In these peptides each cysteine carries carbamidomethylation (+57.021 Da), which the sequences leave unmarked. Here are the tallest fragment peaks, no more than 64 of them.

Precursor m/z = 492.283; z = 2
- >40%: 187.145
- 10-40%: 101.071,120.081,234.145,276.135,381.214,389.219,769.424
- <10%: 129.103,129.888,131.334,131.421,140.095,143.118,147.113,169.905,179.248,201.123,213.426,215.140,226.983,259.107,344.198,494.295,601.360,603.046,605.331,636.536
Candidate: TLFQIFSK, probability 0.99
Theoretical neutral mass: 982.5488 Da; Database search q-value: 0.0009; Protein: von Willebrand factor (VWF, P04275); Residues: 1364-1371
Peak assignments: Imm-Q at 101.071, Imm-F at 120.081, y1-H2O at 129.103, y1 at 147.113, a2 at 187.145, b2 at 215.140, y2 at 234.145, int(FQ) at 276.135, b3-H2O at 344.198, y3 at 381.214, int(LFQ) at 389.219, y4 at 494.295, y5-NH3 at 605.331, y6 at 769.424

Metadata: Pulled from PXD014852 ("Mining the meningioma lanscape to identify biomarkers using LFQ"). Sample from Homo sapiens. Conditions of this sample: material: brain tumor tissue; clinical group: meningioma. The protein sample was treated with trypsin for digestion. Precursors were fragmented using HCD; instrument: Q Exactive.